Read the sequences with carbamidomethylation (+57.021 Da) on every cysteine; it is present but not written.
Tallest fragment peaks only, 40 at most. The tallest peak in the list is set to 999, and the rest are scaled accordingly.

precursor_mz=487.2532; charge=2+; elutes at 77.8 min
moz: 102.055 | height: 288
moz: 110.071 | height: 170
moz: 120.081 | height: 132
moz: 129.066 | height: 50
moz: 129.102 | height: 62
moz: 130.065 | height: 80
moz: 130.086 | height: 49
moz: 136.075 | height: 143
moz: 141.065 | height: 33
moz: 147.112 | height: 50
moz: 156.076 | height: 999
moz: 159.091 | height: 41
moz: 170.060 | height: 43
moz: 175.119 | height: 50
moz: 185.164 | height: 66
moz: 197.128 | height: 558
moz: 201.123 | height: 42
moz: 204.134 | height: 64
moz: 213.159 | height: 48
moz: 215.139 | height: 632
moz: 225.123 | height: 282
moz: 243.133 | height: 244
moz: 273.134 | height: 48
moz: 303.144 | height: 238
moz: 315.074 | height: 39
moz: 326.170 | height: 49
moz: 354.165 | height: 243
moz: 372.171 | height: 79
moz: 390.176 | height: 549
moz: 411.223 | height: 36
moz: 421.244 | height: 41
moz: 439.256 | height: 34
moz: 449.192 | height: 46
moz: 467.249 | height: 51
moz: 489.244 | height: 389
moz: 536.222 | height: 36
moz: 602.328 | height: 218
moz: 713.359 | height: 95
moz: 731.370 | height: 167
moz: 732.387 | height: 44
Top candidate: ELELVSFH (99%)
Chemical formula: C45H68N10O14
Calculated monoisotopic mass: 972.4916 Da
Error: +0.2 ppm
Intensity explained: 75%
Bond coverage: 6 of 7
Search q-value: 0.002
Order taken from the database: E1-L2
Interpreted peaks:
moz: 102.055 | height: 288 | annotation: a1
moz: 110.071 | height: 170 | annotation: imm H
moz: 120.081 | height: 132 | annotation: imm F
moz: 129.066 | height: 50 | annotation: n/a
moz: 129.102 | height: 62 | annotation: n/a
moz: 130.065 | height: 80 | annotation: n/a
moz: 130.086 | height: 49 | annotation: n/a
moz: 136.075 | height: 143 | annotation: n/a
moz: 141.065 | height: 33 | annotation: n/a
moz: 147.112 | height: 50 | annotation: n/a
moz: 156.076 | height: 999 | annotation: y1
moz: 159.091 | height: 41 | annotation: n/a
moz: 170.060 | height: 43 | annotation: n/a
moz: 175.119 | height: 50 | annotation: n/a
moz: 185.164 | height: 66 | annotation: int LV-CO
moz: 197.128 | height: 558 | annotation: n/a
moz: 201.123 | height: 42 | annotation: n/a
moz: 204.134 | height: 64 | annotation: n/a
moz: 213.159 | height: 48 | annotation: int LV
moz: 215.139 | height: 632 | annotation: a2
moz: 225.123 | height: 282 | annotation: b2-H2O
moz: 243.133 | height: 244 | annotation: b2
moz: 273.134 | height: 48 | annotation: n/a
moz: 303.144 | height: 238 | annotation: y2
moz: 315.074 | height: 39 | annotation: n/a
moz: 326.170 | height: 49 | annotation: n/a
moz: 354.165 | height: 243 | annotation: b3-H2O
moz: 372.171 | height: 79 | annotation: b3
moz: 390.176 | height: 549 | annotation: y3
moz: 411.223 | height: 36 | annotation: n/a
moz: 421.244 | height: 41 | annotation: n/a
moz: 439.256 | height: 34 | annotation: n/a
moz: 449.192 | height: 46 | annotation: n/a
moz: 467.249 | height: 51 | annotation: b4-H2O
moz: 489.244 | height: 389 | annotation: y4
moz: 536.222 | height: 36 | annotation: n/a
moz: 602.328 | height: 218 | annotation: y5
moz: 713.359 | height: 95 | annotation: y6-H2O
moz: 731.370 | height: 167 | annotation: y6
moz: 732.387 | height: 44 | annotation: n/a

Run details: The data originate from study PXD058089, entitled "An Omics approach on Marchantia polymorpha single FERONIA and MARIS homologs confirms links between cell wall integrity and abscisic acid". organism=Marchantia polymorpha. Recorded for this sample: run type: fraction series; material: thallus with rhizoids; pooled conditions: Tak-1, Tak-2, Mpfer-1, Mpmri-1; extract: strong cation exchange fractionation; fraction: SCX fraction 6. For digestion, trypsin was used. MS/MS on Q Exactive Plus, fragmentation by HCD.